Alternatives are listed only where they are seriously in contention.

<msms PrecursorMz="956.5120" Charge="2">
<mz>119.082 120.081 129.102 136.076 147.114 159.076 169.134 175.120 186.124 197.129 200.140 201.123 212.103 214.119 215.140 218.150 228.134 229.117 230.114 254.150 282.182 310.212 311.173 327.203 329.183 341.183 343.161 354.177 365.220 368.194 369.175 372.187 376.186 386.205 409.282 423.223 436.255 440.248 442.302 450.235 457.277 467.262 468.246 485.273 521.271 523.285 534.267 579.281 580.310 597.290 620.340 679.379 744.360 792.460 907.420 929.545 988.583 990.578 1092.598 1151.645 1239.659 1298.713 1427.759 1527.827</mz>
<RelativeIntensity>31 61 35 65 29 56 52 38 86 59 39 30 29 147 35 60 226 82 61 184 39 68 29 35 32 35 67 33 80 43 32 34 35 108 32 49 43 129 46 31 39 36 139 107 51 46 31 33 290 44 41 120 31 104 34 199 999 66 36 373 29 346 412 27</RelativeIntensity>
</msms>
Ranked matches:
1. TLNGDIQLKNVTFAYSK | 90%
Modifications: none
Formula: C86H138N22O27
Calculated mass: 1911.0102 Da
Mass error: -0.4 ppm
Share of listed intensity explained: 25%
Measured neutral mass: 1911.009 Da
Explained peaks: 120.081 F immonium, 129.102 y1-H2O, 136.076 Y immonium, 147.114 y1, 197.129 b2-H2O, 215.140 b2, 311.173 b3-H2O, 329.183 b3, 368.194 b4-H2O, 369.175 b4-NH3, 386.205 b4, 450.235 y4-H2O, 468.246 y4, 597.290 b6-NH3, 1298.713 y11, 1427.759 b13-NH3

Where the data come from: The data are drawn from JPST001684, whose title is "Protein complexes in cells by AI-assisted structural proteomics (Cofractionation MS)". The specimen is from Bacillus subtilis subsp. subtilis str. 168. Experimental condition: strain: 168. Protease used: trypsin. Analysis was carried out on Q Exactive.